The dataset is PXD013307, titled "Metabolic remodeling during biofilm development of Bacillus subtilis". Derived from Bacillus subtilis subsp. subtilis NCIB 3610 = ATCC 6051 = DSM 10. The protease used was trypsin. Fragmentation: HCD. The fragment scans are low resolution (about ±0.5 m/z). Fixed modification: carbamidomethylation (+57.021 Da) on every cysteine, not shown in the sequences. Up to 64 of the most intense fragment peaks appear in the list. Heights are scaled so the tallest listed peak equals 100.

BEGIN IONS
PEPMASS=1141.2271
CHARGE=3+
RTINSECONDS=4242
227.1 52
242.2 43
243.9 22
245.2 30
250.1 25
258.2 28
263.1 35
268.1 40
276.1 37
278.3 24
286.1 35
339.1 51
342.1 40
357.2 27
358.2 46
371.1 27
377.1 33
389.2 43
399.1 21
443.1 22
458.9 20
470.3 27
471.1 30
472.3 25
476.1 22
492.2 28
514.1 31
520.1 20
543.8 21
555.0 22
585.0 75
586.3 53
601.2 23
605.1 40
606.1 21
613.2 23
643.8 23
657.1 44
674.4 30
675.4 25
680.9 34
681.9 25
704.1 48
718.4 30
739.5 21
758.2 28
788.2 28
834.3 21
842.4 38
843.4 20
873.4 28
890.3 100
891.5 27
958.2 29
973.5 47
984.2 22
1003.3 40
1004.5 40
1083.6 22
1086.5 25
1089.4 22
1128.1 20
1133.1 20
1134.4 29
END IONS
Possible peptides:
  GLAM[Oxidation]KPEVMLFDEPTSALDPEMIGEVLDVMK | fairly high, 95%
Modifications: oxidation on M4 | Share of listed intensity explained: 35% | Cleavages seen: 14 of 30 | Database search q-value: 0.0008 | Protein: Glutamine transport ATP-binding protein GlnQ (glnQ, O34677) | Location: 150-180 | Observed mass: 3420.659 Da
Annotated peaks:
242.2 → b3
278.3 → y2
371.1 → b4-H2O
377.1 → y3
389.2 → b4
492.2 → y4
543.8 → b10^2+
605.1 → y5
606.1 → y5 iso1
680.9 → y12^2+
704.1 → y6
739.5 → b13^2+
842.4 → b8
843.4 → b8 iso1
890.3 → y8
891.5 → y8 iso1
973.5 → b9 or y18^2+
1003.3 → y9
1086.5 → b10
1134.4 → y10